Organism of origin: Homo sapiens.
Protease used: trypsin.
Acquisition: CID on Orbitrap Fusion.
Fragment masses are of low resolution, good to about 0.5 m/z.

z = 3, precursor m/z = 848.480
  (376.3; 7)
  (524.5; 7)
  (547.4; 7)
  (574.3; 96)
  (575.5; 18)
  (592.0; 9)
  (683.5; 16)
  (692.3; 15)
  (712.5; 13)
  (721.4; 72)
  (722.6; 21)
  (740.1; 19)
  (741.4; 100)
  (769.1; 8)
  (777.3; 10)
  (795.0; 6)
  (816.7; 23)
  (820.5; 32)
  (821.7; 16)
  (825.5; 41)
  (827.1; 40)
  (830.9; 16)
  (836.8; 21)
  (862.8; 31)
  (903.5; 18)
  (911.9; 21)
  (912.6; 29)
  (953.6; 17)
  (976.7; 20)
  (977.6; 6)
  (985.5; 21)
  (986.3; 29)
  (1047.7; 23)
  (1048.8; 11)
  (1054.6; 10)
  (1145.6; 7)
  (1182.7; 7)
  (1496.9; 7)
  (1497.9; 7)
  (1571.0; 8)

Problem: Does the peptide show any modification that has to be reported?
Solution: Yes, report a TMT 6/10/11-plex tag on the N-terminus, acetylation on K16, oxidation on M18 and a TMT 6/10/11-plex tag on K21.

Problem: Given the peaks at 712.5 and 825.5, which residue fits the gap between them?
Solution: The gap equals 113.0 and corresponds to leucine or isoleucine (L/I), which has a residue mass of 113.1.

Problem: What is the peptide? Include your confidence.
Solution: [+229.1629]-ASPNLIGATGANSLGK[+42.0106]VM[+15.9949]PTK[+229.1629], probability 99%

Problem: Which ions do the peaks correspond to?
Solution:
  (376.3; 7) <y1>
  (524.5; 7) <y7^2>
  (547.4; 7) <b10-H2O^2>
  (574.3; 96) <y3>
  (575.5; 18) <y3 13C>
  (592.0; 9) <b11^2>
  (683.5; 16) <b13-H2O^2>
  (692.3; 15) <b13^2>
  (712.5; 13) <b5>
  (721.4; 72) <y4>
  (722.6; 21) <?>
  (740.1; 19) <b14-H2O^2>
  (741.4; 100) <?>
  (769.1; 8) <?>
  (777.3; 10) <b15^2>
  (795.0; 6) <?>
  (816.7; 23) <?>
  (820.5; 32) <y5>
  (821.7; 16) <?>
  (825.5; 41) <b6>
  (827.1; 40) <?>
  (830.9; 16) <?>
  (836.8; 21) <?>
  (862.8; 31) <b16^2>
  (903.5; 18) <?>
  (911.9; 21) <b17^2>
  (912.6; 29) <?>
  (953.6; 17) <b8>
  (976.7; 20) <b18-H2O^2>
  (977.6; 6) <?>
  (985.5; 21) <b18^2>
  (986.3; 29) <?>
  (1047.7; 23) <y7>
  (1048.8; 11) <y7 13C>
  (1054.6; 10) <b9>
  (1145.6; 7) <?>
  (1182.7; 7) <b11>
  (1496.9; 7) <b14>
  (1497.9; 7) <b14 13C>
  (1571.0; 8) <?>

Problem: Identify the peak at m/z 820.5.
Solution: Ion: y5. m/z: 820.5. Corresponds to the last 5 residues (VMPTK), charge 1+.

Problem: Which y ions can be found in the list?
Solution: y1, y3, y4, y5 and y7.

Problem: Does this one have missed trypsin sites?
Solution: No, none.

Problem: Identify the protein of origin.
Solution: Myocyte-specific enhancer factor 2A (MEF2A, Q02078), residues 234 to 254.